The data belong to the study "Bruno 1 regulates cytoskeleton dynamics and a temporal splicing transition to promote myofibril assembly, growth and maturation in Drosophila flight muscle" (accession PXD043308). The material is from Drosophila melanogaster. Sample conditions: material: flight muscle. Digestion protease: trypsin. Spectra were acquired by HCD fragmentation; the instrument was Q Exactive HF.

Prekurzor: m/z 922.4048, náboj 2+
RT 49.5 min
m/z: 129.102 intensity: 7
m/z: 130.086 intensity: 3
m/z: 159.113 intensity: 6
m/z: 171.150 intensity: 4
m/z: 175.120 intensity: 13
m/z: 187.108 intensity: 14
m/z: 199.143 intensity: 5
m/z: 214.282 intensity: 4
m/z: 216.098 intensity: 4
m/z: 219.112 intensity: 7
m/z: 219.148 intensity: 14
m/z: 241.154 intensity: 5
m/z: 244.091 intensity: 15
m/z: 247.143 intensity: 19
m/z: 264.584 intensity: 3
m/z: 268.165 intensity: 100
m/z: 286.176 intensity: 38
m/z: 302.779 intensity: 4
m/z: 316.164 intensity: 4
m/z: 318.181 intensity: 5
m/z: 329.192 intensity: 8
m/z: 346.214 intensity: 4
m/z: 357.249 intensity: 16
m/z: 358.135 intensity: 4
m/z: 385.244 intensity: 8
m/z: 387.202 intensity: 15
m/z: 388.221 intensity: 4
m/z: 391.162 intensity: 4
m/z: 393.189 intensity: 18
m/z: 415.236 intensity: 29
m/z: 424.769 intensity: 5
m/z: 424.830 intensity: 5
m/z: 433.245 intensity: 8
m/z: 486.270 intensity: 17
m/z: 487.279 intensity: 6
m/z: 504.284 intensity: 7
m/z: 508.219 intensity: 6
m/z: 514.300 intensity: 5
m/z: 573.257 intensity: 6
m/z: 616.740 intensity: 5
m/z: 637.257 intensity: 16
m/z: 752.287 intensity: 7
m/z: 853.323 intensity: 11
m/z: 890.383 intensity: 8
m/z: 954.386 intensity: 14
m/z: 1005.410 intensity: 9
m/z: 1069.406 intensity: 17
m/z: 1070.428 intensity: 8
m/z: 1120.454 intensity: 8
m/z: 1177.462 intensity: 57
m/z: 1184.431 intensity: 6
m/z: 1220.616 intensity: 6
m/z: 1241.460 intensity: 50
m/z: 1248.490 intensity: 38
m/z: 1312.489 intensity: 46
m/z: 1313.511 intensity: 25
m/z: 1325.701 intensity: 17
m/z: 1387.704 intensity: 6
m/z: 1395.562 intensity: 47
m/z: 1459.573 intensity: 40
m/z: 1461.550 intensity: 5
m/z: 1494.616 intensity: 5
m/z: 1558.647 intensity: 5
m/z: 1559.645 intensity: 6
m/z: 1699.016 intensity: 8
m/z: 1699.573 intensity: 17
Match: VSVVFAGDDTTDEDAM[+15.9949]R (0.99)
Calculated mass: 1842.7942 Da
Cleavages seen: 14 of 16
Source protein: Trehalose 6-phosphate phosphatase (Tpp, C9QPE7)
Residues: 236-252
Species: Drosophila melanogaster
Peak assignments: [(159.113, "a(2)"), (171.150, "VV-CO internal"), (175.120, "y(1)"), (187.108, "b(2)"), (199.143, "VV internal"), (219.112, "FA internal"), (219.148, "VF-CO internal"), (244.091, "AGD internal"), (247.143, "VF internal"), (268.165, "b(3)-H2O"), (286.176, "b(3)"), (318.181, "VFA internal"), (329.192, "y(3)-CH4SO"), (346.214, "VVF internal"), (357.249, "a(4)"), (385.244, "b(4)"), (391.162, "FAGD internal"), (393.189, "y(3)"), (433.245, "SVVF internal"), (508.219, "y(4)"), (514.300, "b(5)-H2O"), (637.257, "y(5)"), (752.287, "y(6)"), (853.323, "y(7)"), (890.383, "y(8)-CH4SO"), (954.386, "y(8)"), (1005.410, "y(9)-CH4SO"), (1069.406, "y(9)"), (1177.462, "y(11)-CH4SO"), (1184.431, "y(10)"), (1241.460, "y(11)"), (1248.490, "y(12)-CH4SO"), (1312.489, "y(12)"), (1395.562, "y(13)-CH4SO"), (1459.573, "y(13)"), (1558.647, "y(14)"), (1559.645, "y(14) iso1")]